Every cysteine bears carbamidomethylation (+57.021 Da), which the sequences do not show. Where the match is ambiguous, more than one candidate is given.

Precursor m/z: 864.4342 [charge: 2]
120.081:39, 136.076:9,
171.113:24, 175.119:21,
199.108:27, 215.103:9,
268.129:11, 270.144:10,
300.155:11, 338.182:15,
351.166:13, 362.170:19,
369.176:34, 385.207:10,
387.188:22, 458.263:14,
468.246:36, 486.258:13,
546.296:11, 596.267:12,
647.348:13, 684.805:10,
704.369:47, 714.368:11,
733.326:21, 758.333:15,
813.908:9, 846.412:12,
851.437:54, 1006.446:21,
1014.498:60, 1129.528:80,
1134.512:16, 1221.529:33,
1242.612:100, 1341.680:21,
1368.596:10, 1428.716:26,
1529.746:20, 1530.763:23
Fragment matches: y1 +R = 175.119, y5 = 546.296, y6 +T = 647.348, y7 +G = 704.369, y8 +F = 851.437, y9 +Y = 1014.498, y10 +D = 1129.528, y11 +L = 1242.612, y12 +V = 1341.680, y13 +S = 1428.716, y14 +T = 1529.746, y15++ +P = 813.908, b2 +TP = 199.108, b3 +T = 300.155, b4 +S = 387.188, b5 +V = 486.258, b7 +LD = 714.368, b4-H2O = 369.176, b5-H2O = 468.246, a2 = 171.113, a5 = 458.263, internal PTSV = 385.207, immonium F = 120.081, immonium Y = 136.076
Call: TPTSVLDYFGTGSVQR, near certain
Modified residues: none
Theoretical neutral mass: 1726.8526 Da
Error: +0.7 ppm
Matched intensity: 74%
Bond coverage: 12 of 15
Species: Homo sapiens
Order not shown by the fragments: G12-Q15

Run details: Biological source: Homo sapiens. Experimental condition: run type: fraction series; strain: Hep3B; material: cells; health: hepatocellular carcinoma; method: Q Exactive, data-dependent LC-MS/MS; fraction: fraction 14. Fragmentation | HCD.